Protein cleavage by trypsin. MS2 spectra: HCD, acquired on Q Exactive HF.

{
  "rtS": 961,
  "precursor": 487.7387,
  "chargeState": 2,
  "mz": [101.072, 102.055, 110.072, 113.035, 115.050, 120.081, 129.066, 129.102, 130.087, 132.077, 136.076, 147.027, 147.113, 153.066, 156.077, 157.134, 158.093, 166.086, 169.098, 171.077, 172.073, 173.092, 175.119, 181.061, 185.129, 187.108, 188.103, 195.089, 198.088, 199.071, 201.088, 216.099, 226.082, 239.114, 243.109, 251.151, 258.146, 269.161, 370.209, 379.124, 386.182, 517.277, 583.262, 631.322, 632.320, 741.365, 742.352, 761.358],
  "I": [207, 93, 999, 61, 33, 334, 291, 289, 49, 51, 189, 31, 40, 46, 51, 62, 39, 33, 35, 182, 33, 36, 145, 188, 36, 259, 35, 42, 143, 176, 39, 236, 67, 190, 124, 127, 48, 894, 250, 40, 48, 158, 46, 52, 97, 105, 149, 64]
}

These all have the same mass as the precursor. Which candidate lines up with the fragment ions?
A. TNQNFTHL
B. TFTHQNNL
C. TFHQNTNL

Choice A (TNQNFTHL). How many b and y ions match? 5 for A, 0 for B and 1 for C.

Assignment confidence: very strong
Fragment assignments: 101.072 = imm. Q | 110.072 = imm. H | 120.081 = imm. F | 188.103 = a2 | 198.088 = b2-H2O | 199.071 = b2-NH3 | 216.099 = b2 | 239.114 = int TH | 243.109 = int NQ | 251.151 = y2-H2O | 269.161 = y2 | 370.209 = y3 | 386.182 = int FTH | 517.277 = y4 | 631.322 = y5 | 741.365 = y6-H2O | 742.352 = y6-NH3